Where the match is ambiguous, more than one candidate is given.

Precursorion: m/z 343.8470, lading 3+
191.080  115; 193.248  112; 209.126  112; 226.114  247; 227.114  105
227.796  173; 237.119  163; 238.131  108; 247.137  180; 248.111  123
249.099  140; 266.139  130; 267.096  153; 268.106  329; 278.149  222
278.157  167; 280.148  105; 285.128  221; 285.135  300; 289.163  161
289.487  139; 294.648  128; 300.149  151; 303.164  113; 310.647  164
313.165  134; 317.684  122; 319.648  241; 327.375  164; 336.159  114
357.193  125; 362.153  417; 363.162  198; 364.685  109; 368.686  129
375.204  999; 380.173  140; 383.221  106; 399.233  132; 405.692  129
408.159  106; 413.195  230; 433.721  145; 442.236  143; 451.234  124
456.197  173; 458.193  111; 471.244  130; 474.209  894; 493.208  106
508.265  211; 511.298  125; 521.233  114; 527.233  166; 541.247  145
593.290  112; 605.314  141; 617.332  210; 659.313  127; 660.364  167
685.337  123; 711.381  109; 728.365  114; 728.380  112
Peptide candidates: {"FHQNKPMK": "95%"}
Monoisotopic mass: 1028.5226 Da
Error: -3.3 ppm
Share of listed intensity explained: 23%
Cleavages seen: 5 of 7
Species: Candidatus Lokiarchaeum
Precursor neutral mass: 1028.519 Da
Fragment matches: 278.157 = y2, 285.135 = b2, 357.193 = y3-H2O, 364.685 = y6-NH3^2+, 375.204 = y3, 413.195 = b3, 508.265 = HQNK internal, 527.233 = b4, 617.332 = y5, 728.380 = y6-NH3

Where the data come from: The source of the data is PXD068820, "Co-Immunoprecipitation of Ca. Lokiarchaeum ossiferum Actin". This one is from Candidatus Lokiarchaeum ossiferum. The sample: material: formaldehyde-crosslinked cell lysate; treatment: IgG beads (control); extract: immunoprecipitation, on-bead digest. The proteins underwent trypsin digestion. Instrument used: timsTOF HT.